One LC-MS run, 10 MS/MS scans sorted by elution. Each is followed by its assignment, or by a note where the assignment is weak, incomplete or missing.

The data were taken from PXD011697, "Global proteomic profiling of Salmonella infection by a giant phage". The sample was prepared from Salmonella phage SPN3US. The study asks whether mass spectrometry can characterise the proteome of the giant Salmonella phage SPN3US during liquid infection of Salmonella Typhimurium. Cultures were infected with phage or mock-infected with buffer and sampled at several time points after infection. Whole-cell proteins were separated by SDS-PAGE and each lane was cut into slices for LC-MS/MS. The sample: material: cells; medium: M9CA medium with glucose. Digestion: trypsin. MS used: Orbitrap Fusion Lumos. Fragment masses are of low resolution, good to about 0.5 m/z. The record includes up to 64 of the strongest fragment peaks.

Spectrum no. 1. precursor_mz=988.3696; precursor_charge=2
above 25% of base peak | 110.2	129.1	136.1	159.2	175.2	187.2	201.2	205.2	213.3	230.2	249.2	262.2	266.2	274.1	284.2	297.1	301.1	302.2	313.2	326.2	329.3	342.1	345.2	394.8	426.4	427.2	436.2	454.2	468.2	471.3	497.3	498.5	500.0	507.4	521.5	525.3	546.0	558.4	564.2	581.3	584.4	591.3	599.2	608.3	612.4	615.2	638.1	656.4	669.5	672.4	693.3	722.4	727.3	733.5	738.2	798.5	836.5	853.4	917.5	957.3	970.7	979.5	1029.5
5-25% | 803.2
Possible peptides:
#1 SDAPDLGAAGGM[Oxidation]GGMGGMGGM[Dioxidation]M | 55%
#2 SDAPDLGAAGGM[Oxidation]GGMGGM[Dioxidation]GGMM | 15%
#3 SDAPDLGAAGGM[Oxidation]GGMGGMGGMM[Dioxidation] | 10%
#4 SDAPDLGAAGGMGGM[Oxidation]GGMGGM[Dioxidation]M | 5%
The fragments leave the site open.
Observed mass: 1974.725 Da
Fragment matches for the first candidate:
313.2 y2 +M[Dioxidation]M
427.2 y4 +GG
558.4 y5 +M
615.2 y6 +G
672.4 y7 +G
803.2 y8 +M
917.5 y10 +GG
274.1 b3 +SDA
599.2 b6 +PDL
656.4 b7 +G
727.3 b8 +A
798.5 b9 +A
468.2 b5-18
581.3 b6-18
175.2 a2
979.5 precursor-18(2+)

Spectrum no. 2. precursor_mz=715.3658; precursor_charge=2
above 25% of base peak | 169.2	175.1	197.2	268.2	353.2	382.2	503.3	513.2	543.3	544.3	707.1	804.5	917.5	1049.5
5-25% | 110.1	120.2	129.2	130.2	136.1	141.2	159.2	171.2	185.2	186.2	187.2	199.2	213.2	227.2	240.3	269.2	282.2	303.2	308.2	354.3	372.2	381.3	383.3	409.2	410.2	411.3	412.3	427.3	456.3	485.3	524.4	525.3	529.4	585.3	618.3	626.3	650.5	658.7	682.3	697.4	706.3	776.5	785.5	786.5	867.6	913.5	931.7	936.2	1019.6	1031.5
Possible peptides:
#1 [Delta:H(2)C(2)]-IGANMIWDAEKR | 85%
#2 something unlisted | 15%
Share of listed intensity explained: 42% | Bond coverage: 9 of 11 | Observed mass: 1428.717 Da | Order not shown by the fragments: I1-G2, A9-E10
Fragment matches:
175.1 y1 +R
303.2 y2 +K
503.3 y4 +AE
618.3 y5 +D
804.5 y6 +W
917.5 y7 +I
197.2 b2 +[Delta:H(2)C(2)]-IG
268.2 b3 +A
382.2 b4 +N
513.2 b5 +M
626.3 b6 +I
1031.5 y8-17
169.2 a2
240.3 a3
485.3 a5 or y4-18
706.3 precursor-18(2+)
159.2 W immonium
383.3 b4 13C

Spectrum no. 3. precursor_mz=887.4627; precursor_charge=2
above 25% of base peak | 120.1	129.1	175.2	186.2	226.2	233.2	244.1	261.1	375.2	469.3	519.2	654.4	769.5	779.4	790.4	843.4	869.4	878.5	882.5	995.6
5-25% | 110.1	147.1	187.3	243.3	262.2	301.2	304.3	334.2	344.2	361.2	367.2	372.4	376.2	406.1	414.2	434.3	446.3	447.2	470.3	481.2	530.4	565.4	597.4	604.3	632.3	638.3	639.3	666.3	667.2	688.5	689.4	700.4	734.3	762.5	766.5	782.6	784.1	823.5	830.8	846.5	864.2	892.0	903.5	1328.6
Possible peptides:
#1 IFNADW[Dioxidation]IIDGKPQPK | 90%
Molecular formula: C82H124N20O24 | Share of listed intensity explained: 49% | Bond coverage: 12 of 14 | Observed mass: 1772.911 Da | Order not shown by the fragments: I1-F2, D5-W6
Fragment matches:
147.1 y1 +K
244.1 y2 +P
372.4 y3 +Q
469.3 y4 +P
597.4 y5 +K
654.4 y6 +G
769.5 y7 +D
882.5 y8 +I
995.6 y9 +I
1328.6 y11 +DW[Dioxidation]
700.4 y12(2+) +A
261.1 b2 +IF
375.2 b3 +N
446.3 b4 +A
779.4 b6 +DW[Dioxidation]
129.1 y1-18
226.2 y2-18
233.2 a2
878.5 precursor-18(2+)
120.1 F immonium
470.3 y4 13C

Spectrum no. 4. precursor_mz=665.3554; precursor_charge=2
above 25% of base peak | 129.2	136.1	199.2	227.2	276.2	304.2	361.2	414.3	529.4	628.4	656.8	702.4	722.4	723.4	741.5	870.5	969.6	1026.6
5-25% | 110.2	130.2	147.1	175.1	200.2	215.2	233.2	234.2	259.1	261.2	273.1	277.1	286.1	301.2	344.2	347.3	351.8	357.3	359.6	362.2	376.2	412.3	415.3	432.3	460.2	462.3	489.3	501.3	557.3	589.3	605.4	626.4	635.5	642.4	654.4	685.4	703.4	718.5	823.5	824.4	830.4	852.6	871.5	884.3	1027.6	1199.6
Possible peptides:
#1 [Delta:H(2)C(2)]-NYGVEIVDGPLK | 75%
#2 something unlisted | 25%
Observed mass: 1328.696 Da
Fragment matches:
147.1 y1 +K
357.3 y3 +PL
414.3 y4 +G
529.4 y5 +D
628.4 y6 +V
741.5 y7 +I
870.5 y8 +E
969.6 y9 +V
1026.6 y10 +G
304.2 b2 +[Delta:H(2)C(2)]-NY
361.2 b3 +G
460.2 b4 +V
589.3 b5 +E
702.4 b6 +I
129.2 y1-18
852.6 y8-18
286.1 b2-18
344.2 b3-17
685.4 b6-17
276.2 a2
432.3 a4
136.1 Y immonium
362.2 b3 13C
415.3 y4 13C
703.4 b6 13C
871.5 y8 13C
1027.6 y10 13C

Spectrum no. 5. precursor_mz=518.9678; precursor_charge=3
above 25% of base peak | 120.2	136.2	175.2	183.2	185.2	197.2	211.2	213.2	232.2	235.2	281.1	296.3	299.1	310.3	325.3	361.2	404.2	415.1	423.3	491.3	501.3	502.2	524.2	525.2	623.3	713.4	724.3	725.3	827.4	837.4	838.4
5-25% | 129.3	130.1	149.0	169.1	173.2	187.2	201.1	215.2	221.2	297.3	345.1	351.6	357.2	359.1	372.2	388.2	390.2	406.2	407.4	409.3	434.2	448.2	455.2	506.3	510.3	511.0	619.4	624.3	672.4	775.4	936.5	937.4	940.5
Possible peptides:
#1 [Acetyl]-GLPIPVVITVYADR | 85%
#2 something unlisted | 15%
Molecular formula: C73H119N17O20 | Share of listed intensity explained: 29% | Bond coverage: 9 of 13 | Observed mass: 1553.882 Da | Order not shown by the fragments: G1-L2, P3-I4, P5-V6, A12-D13
Fragment matches:
175.2 y1 +R
361.2 y3 +AD
524.2 y4 +Y
623.3 y5 +V
724.3 y6 +T
837.4 y7 +I
936.5 y8 +V
672.4 y12(2+)
423.3 b4
619.4 b6 +PV
185.2 a2
310.3 b3 or b6(2+)
136.2 Y immonium
525.2 y4 13C
624.3 y5 13C

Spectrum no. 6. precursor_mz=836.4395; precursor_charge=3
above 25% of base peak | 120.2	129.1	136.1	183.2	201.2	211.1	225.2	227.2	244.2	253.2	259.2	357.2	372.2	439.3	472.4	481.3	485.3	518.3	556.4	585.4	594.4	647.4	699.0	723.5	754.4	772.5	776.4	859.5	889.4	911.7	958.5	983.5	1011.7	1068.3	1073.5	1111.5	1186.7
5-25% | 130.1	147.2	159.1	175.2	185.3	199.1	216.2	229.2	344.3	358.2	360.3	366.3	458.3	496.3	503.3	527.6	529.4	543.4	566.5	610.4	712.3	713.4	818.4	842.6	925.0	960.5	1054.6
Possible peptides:
#1 [Delta:H(2)C(2)]-LLLDIC[Carbamidomethyl]GGDAGPIIDVSNEATLPK | 85%
#2 something unlisted | 15%
Share of listed intensity explained: 42% | Bond coverage: 18 of 23 | Observed mass: 2506.297 Da | Order not shown by the fragments: L1-L2, G7-D9, P12-I13, N18-E19
Fragment matches:
147.2 y1 +K
244.2 y2 +P
357.2 y3 +L
458.3 y4 +T
529.4 y5 +A
772.5 y7 +NE
859.5 y8 +S
958.5 y9 +V
1073.5 y10 +D
1186.7 y11 +I
699.0 y13(2+) +PI
253.2 b2 +[Delta:H(2)C(2)]-LL
366.3 b3 +L
481.3 b4 +D
594.4 b5 +I
754.4 b6 +C[Carbamidomethyl]
983.5 b9 +GGD
1054.6 b10 +A
1111.5 b11 +G
129.1 y1-18
227.2 y2-17
225.2 a2

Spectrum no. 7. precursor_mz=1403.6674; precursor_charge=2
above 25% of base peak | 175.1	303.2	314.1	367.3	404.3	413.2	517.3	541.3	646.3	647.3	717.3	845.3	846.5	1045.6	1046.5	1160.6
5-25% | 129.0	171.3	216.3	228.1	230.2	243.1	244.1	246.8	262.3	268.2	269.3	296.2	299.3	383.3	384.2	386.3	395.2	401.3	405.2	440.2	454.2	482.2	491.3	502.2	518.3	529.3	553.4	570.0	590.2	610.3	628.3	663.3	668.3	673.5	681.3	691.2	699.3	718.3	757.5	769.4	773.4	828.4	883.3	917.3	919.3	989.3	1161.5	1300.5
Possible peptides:
#1 ELAVQSANSTN[Deamidated]SQSDLDSIQAEITQR | 40%
#2 ELAVQSANSTNSQ[Deamidated]SDLDSIQAEITQR | 25%
#3 ELAVQSAN[Deamidated]STNSQSDLDSIQAEITQR | 20%
#4 something unlisted | 15%
The fragments leave the site open.
Observed mass: 2805.320 Da
Fragment matches for the first candidate:
175.1 y1 +R
303.2 y2 +Q
404.3 y3 +T
517.3 y4 +I
646.3 y5 +E
717.3 y6 +A
845.3 y7 +Q
1045.6 y9 +SI
1160.6 y10 +D
243.1 b2 +EL
314.1 b3 +A
413.2 b4 +V
541.3 b5 +Q
628.3 b6 +S
699.3 b7 +A
828.4 y7-17
296.2 b3-18
395.2 b4-18
610.3 b6-18
681.3 b7-18
883.3 b9-17
405.2 y3 13C
518.3 y4 13C
647.3 y5 13C
718.3 y6 13C
846.5 y7 13C
1046.5 y9 13C
1161.5 y10 13C

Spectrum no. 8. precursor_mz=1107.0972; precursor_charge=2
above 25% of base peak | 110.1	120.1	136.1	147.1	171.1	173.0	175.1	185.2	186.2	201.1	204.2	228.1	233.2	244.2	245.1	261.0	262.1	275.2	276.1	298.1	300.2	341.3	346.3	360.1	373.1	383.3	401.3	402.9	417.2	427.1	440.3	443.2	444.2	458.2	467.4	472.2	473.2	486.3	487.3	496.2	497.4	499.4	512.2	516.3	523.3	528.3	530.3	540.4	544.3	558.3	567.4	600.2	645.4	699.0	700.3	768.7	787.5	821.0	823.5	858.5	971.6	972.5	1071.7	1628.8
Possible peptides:
#1 LGSDIVDSAGNLVLAAADLAAAGK at M+1 | 98%
Molecular formula: C95H162N26O34 | Share of listed intensity explained: 26% | Bond coverage: 12 of 23 | Source protein: Putative tail fibre protein (SPN3US_0239, G5DEY2) | Location: 944-967 | Observed mass: 2212.180 Da (M+1 peak) | Order not shown by the fragments: L1-G2, S3-D4, V6-D7, S8-V13, L14-A17
Fragment matches:
147.1 y1 +K
204.2 y2 +G
275.2 y3 +A
346.3 y4 +A
417.2 y5 +A
530.3 y6 +L
645.4 y7 +D
971.6 y11
171.1 b2 +LG
373.1 b4 +SD
486.3 b5 +I
700.3 b7 +VD
567.4 b6-18
787.5 y9 or b8
858.5 y10 or b9

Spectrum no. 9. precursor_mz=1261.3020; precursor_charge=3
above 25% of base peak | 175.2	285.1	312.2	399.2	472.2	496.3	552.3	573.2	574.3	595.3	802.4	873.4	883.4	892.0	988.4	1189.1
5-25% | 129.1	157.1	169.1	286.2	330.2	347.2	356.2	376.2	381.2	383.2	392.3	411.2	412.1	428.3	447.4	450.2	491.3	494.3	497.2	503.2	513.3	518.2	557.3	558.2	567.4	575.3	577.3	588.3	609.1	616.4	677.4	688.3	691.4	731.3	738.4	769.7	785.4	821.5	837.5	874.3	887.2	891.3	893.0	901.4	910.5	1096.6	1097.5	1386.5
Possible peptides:
#1 GVQAM[Oxidation]LDAVIDYLPSPVDVPAIN[Deamidated]GILDDGKDTPAER | 80%
#2 GVQAM[Oxidation]LDAVIDYLPSPVDVPAINGILDDGKDTPAER at M+1 | 5%
The extra dalton could be deamidation or an isotope peak.
Observed mass: 3780.884 Da
Fragment matches for the first candidate:
175.2 y1 +R
472.2 y4 +PAE
573.2 y5 +T
688.3 y6 +D
873.4 y8 +GK
988.4 y9 +D
552.3 y10(2+) +D
1386.5 y13 +GIL
892.0 y17(2+)
1097.5 y21(2+)
1189.1 y23(2+) +PS
157.1 b2 +GV
285.1 b3 +Q
356.2 b4 +A
503.2 b5 +M[Oxidation]
616.4 b6 +L
731.3 b7 +D
802.4 b8 +A
901.4 b9 +V
785.4 b8-17
883.4 b9-18
129.1 a2
588.3 a6
574.3 y5 13C
874.3 y8 13C

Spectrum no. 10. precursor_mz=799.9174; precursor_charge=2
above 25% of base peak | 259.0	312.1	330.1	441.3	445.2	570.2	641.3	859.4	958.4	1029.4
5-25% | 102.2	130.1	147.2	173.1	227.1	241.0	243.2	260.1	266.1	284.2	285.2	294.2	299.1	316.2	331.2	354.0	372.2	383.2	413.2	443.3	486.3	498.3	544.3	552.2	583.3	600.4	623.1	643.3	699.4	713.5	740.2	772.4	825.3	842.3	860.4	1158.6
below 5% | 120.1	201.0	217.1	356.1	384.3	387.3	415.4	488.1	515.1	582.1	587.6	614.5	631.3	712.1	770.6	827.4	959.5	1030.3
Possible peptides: unassigned
Observed mass: 1597.820 Da